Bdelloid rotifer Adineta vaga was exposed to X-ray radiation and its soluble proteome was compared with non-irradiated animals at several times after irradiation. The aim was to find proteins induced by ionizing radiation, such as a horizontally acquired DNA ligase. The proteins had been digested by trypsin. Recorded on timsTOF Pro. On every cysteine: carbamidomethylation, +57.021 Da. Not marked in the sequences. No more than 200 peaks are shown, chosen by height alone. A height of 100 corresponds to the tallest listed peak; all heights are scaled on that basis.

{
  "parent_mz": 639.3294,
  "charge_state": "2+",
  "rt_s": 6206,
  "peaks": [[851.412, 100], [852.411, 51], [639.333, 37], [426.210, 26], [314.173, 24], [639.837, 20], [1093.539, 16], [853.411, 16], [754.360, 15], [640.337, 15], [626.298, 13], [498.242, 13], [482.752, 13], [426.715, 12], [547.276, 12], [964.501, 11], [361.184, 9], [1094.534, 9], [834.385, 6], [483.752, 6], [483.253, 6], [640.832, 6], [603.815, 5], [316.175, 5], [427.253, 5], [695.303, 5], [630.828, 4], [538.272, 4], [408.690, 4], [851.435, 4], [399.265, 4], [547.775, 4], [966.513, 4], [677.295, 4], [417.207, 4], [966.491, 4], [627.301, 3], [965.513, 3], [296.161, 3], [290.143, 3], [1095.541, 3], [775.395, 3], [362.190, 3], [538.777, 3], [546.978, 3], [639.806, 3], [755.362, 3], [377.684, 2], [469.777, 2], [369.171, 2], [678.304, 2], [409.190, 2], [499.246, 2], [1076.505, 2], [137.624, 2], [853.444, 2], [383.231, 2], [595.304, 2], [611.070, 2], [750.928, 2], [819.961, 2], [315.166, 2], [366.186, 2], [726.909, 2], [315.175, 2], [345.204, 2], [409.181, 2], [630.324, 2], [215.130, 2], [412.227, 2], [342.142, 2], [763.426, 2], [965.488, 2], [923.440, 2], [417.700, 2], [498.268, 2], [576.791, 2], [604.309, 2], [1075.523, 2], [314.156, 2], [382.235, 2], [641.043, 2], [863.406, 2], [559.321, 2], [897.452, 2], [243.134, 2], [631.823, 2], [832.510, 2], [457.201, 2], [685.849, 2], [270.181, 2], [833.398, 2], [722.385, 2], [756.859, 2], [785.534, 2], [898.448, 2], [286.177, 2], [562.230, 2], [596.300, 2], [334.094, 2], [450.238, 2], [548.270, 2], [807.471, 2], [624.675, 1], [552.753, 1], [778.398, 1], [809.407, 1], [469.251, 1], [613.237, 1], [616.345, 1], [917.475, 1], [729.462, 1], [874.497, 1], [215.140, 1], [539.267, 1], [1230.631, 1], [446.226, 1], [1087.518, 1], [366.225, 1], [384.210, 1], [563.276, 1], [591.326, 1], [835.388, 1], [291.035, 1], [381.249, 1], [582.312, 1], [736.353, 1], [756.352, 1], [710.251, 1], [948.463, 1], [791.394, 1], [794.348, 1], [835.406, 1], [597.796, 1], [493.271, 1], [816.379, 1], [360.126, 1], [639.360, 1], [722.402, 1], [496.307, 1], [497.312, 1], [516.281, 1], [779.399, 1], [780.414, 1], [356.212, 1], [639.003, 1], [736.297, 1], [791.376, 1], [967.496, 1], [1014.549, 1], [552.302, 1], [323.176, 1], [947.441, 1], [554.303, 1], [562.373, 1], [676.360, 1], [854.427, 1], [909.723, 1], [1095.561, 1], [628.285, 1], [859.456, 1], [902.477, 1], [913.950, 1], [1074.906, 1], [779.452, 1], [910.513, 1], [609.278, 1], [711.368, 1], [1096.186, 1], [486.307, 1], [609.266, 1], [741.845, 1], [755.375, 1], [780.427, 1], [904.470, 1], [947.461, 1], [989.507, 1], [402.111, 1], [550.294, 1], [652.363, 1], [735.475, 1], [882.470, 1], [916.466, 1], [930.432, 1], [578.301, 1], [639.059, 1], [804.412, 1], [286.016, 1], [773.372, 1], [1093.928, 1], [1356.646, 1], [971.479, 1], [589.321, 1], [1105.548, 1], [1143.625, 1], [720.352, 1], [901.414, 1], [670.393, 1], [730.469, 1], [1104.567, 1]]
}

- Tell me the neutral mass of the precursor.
  1276.644 Da, from (m/z − 1.00728) × 2.

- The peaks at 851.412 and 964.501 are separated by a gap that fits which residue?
  The interval measures 113.089 and matches leucine or isoleucine (L/I), residue mass 113.084.

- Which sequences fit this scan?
  ALELPQQHADR
Probability: 0.99

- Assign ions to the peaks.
  y2 (290.143); y3 (361.184); y4 (498.242); y5 (626.298); y6 (754.360); y6²⁺ (377.684); y7 (851.412); y7²⁺ (426.210); y8 (964.501); y8²⁺ (482.752); y9 (1093.539); y9²⁺ (547.276); y10²⁺ (603.815); b3 (314.173); b4 (427.253); b6 (652.363); b7 (780.427); b8 (917.475); y5-NH3 (609.278); y6-H2O (736.353); y6-NH3²⁺ (369.171); y7-H2O (833.398); y7-NH3 (834.385); y7-H2O²⁺ (417.207); y7-NH3²⁺ (417.700); y8-NH3 (947.461); y9-H2O (1075.523); y9-NH3 (1076.505); y9-H2O²⁺ (538.272); y10-NH3²⁺ (595.304); b3-H2O (296.161); b8-H2O²⁺ (450.238); b9-NH3 (971.479); a3 (286.177); prec-H2O²⁺ (630.324); prec-NH3²⁺ (630.828); prec²⁺ (639.333); int LE-CO (215.140); int LE (243.134); b3 13C (315.175); y3 13C (362.190); y7²⁺ 13C (426.715); y8²⁺ 13C (483.253); y8²⁺ 13C2 (483.752); y4 13C (499.246); y9-H2O²⁺ 13C (538.777); y9²⁺ 13C (547.775); y5 13C (627.301); prec²⁺ 13C (639.837); prec²⁺ 13C2 (640.337); y6 13C (755.362); y7-NH3 13C (835.388); y7 13C (852.411); y7 13C2 (853.411); y8 13C (965.513); y8 13C2 (966.513); y9 13C (1094.534); y9 13C2 (1095.541)

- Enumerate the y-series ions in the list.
  y2, y3, y4, y5, y6, y7, y8, y9 and y10.

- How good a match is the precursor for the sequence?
  The error is -6.4 ppm, given a calculated m/z of 639.3335.